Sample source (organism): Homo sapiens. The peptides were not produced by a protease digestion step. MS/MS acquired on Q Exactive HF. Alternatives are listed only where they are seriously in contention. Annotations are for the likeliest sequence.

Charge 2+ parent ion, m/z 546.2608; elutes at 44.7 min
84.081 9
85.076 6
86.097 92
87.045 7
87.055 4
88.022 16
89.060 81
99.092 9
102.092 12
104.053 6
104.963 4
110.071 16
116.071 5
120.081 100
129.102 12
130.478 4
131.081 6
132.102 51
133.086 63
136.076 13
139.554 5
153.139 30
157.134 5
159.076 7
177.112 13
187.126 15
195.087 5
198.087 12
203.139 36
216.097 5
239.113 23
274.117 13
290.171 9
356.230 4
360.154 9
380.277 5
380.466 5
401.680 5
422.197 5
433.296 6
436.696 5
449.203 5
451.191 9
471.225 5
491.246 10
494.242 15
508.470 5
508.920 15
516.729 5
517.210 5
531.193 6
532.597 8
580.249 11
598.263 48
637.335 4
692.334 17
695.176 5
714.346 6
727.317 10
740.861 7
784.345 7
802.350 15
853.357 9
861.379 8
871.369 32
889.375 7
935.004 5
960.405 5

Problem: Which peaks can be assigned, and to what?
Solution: 86.097 [Imm-L/I], 110.071 [Imm-H], 120.081 [Imm-F], 131.081 [internal SA-CO], 132.102 [y1], 159.076 [internal SA], 198.087 [internal GSA-H2O], 203.139 [y2], 216.097 [internal GSA], 239.113 [b2], 290.171 [y3], 360.154 [internal PDF], 401.680 [b7++], 451.191 [b4], 580.249 [b5-H2O], 598.263 [b5], 727.317 [b6-H2O], 784.345 [b7-H2O], 802.350 [b7], 871.369 [b8-H2O], 889.375 [b8]

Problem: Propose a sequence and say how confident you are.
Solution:
#1 HTPDFFGSAL	very strong, 99%

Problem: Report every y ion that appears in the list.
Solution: y1, y2 and y3.